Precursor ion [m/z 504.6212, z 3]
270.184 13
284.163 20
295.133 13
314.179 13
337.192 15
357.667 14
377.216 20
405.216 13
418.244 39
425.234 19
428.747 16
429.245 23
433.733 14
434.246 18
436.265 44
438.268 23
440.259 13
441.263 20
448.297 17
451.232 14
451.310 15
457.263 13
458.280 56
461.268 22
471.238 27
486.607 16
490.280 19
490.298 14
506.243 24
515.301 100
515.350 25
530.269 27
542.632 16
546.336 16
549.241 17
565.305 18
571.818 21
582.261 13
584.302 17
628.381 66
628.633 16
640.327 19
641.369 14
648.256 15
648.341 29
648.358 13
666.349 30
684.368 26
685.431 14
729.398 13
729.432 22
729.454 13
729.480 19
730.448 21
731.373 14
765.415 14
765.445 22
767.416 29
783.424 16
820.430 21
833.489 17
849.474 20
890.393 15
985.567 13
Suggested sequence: EPKVETVTLGPSVR, 0.90
Theoretical neutral mass: 1510.8355 Da | Precursor error: +4.1 ppm | Matched intensity: 35% | Backbone bonds with an ion: 5 of 13 | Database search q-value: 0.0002 | Taxon: Arabidopsis thaliana | Neutral mass: 1510.842 Da
Peak assignments:
284.163  internal-PSV
337.192  b3-H2O
433.733  b8-H2O(2+)
436.265  b4-H2O
440.259  y4-H2O
458.280  y4
490.280  b9-H2O(2+)
515.301  y5
565.305  b5-H2O
628.381  y6
666.349  b6-H2O
684.368  b6
729.432  y7
765.415  b7-H2O
783.424  b7

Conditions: The sample was taken from Arabidopsis thaliana. Sample conditions: material: seedlings; time: 10 days; extract: anti-GFP immunoprecipitation. Enzymatic digestion was performed using trypsin. Instrument: timsTOF Pro, CID.